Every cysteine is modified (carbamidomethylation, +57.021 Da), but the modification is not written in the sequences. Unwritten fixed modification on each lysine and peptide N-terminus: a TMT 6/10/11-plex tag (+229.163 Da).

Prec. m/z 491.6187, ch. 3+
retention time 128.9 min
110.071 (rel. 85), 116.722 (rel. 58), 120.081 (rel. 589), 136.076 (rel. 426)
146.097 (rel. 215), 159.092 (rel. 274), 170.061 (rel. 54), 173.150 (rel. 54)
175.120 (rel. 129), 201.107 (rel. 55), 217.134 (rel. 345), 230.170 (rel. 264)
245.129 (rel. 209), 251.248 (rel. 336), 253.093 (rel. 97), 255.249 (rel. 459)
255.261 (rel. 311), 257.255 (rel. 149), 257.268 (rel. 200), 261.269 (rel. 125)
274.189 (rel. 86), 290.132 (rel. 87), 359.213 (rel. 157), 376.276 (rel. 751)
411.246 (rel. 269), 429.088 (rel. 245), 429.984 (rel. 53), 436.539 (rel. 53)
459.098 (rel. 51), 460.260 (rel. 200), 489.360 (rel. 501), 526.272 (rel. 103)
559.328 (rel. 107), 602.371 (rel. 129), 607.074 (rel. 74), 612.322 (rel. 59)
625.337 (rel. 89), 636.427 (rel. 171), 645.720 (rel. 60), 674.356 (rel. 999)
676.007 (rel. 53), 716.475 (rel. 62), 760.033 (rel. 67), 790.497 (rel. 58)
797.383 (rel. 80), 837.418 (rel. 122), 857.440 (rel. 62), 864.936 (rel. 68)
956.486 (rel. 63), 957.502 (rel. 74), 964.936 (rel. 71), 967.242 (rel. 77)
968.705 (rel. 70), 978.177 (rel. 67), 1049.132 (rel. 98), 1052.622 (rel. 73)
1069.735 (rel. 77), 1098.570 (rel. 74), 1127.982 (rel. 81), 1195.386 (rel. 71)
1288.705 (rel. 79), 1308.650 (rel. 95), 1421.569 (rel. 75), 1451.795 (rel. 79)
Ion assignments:
376.28 y_1 +K
489.36 y_2 +L
636.43 y_3 +F
359.21 b_1 +E
460.26 b_2 +T
559.33 b_3 +V
674.36 b_4 +D
837.42 b_5 +Y
120.08 immonium F
136.08 immonium Y
230.17 cleaved tag
Rank 1: ETVDYFLK (confident)
Modified residues: only the fixed ones
Elemental formula: C64[13C]8H111N11[15N]2O19
Precursor mass error: +1.0 ppm
Bonds covered: 7 of 7
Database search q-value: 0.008
Protein's organism: Cyprinodon variegatus
Precursor neutral mass: 1471.834 Da
Residues whose order the peaks leave open: none

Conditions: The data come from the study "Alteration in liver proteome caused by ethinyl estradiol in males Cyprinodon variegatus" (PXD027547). The sample under study is from Cyprinodon variegatus. Sample details: run type: fraction series; material: liver; sex: male; TMT mix: 5 ethinyl estradiol 100 ng/L pools and 5 solvent control (DMSO) pools; time: 7 days exposure. Proteins were digested with trypsin. The instrument used was LTQ Orbitrap Elite.